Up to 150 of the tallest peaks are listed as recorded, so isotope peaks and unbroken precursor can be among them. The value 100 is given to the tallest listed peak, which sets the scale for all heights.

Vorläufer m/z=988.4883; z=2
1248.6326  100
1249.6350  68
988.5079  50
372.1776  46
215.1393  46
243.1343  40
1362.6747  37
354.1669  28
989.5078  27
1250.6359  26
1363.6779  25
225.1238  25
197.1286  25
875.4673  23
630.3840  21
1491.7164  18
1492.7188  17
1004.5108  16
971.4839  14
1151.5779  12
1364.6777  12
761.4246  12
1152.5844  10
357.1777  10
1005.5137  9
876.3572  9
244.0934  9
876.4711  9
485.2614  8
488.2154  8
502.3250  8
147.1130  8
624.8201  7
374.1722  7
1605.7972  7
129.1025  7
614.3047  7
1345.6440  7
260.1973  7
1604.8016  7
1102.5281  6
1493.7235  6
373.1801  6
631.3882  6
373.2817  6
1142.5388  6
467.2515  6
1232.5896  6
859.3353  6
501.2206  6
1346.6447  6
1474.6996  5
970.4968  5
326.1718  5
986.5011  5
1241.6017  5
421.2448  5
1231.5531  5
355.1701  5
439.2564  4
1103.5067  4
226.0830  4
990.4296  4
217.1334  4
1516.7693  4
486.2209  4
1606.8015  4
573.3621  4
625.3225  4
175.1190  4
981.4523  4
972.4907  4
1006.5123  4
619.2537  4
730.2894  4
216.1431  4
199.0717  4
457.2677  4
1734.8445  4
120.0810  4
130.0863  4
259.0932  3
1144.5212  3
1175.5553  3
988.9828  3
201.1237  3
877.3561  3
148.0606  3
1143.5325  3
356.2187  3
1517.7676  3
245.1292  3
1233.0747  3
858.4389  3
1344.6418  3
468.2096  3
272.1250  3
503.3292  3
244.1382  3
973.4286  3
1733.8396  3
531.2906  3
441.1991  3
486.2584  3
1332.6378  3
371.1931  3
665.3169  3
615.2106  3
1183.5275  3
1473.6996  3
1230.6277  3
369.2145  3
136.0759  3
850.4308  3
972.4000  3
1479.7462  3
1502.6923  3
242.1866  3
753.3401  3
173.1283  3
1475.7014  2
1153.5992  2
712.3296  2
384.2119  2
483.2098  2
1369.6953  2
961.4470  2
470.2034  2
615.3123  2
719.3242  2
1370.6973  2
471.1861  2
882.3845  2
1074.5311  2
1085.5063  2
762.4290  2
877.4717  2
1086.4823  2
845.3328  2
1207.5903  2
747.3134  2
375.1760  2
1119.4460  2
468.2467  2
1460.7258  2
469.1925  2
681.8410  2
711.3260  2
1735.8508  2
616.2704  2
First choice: EIELENPFENMGAQ[Deamidated]LLK
Reliability: 0.99
Other candidates: none
Mods: deamidation on Q14
Molecular formula: C87H138N20O30S
Calculated mass: 1974.9608 Da
Precursor error: +0.6 ppm
Intensity explained: 71%
Ions assigned:
immonium F: 120.0810
y1-18: 129.1025
y1-17: 130.0863
y1: 147.1130
a2: 215.1393
a2 M+1: 216.1431
int. PF-28: 217.1334
b2-18: 225.1238
int. EN-18: 226.0830
y2-18: 242.1866
b2: 243.1343
int. EN: 244.0934
b2 M+1: 244.1382
int. PF: 245.1292
y2: 260.1973
b3-18: 354.1669
b3-18 M+1: 355.1701
int. IEL: 356.2187
int. LEN: 357.1777
int. GAQ[Deamidated]L: 371.1931
b3: 372.1776
b3 M+1: 373.1801
y3: 373.2817
int. PFE: 374.1722
int. PFE M+1: 375.1760
a4: 457.2677
b4-18: 467.2515
b4-18 M+1: 468.2467
b4: 485.2614
int. ELEN: 486.2209
b4 M+1: 486.2584
int. ENPF: 488.2154
y4: 502.3250
y4 M+1: 503.3292
y5: 573.3621
b5: 614.3047
b5 M+1: 615.3123
int. PFENM: 619.2537
y11^2+: 624.8201
y11^2+ M+1: 625.3225
y6: 630.3840
y6 M+1: 631.3882
y12^2+: 681.8410
b6-17: 711.3260
y7: 761.4246
y7 M+1: 762.4290
y8-17: 858.4389
y8: 875.4673
y8 M+1: 876.4711
y8 M+2: 877.4717
y9-18: 986.5011
y9: 1004.5108
y9 M+1: 1005.5137
y9 M+2: 1006.5123
y10: 1151.5779
y10 M+1: 1152.5844
y10 M+2: 1153.5992
y11-18: 1230.6277
y11: 1248.6326
y11 M+1: 1249.6350
y11 M+2: 1250.6359
y12-17: 1345.6440
y12-17 M+1: 1346.6447
y12: 1362.6747
y12 M+1: 1363.6779
y12 M+2: 1364.6777
y13-18: 1473.6996
y13: 1491.7164
y13 M+1: 1492.7188
y13 M+2: 1493.7235
y14: 1604.8016
y14 M+1: 1605.7972
y14 M+2: 1606.8015
y15: 1733.8396
y15 M+1: 1734.8445
y15 M+2: 1735.8508

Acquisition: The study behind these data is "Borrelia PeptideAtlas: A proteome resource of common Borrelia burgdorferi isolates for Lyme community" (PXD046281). Derived from Borreliella burgdorferi. The sample: run type: fraction series; strain: B31-5A4; extract: total proteome, high pH reversed-phase fractionation; fraction: fraction 1.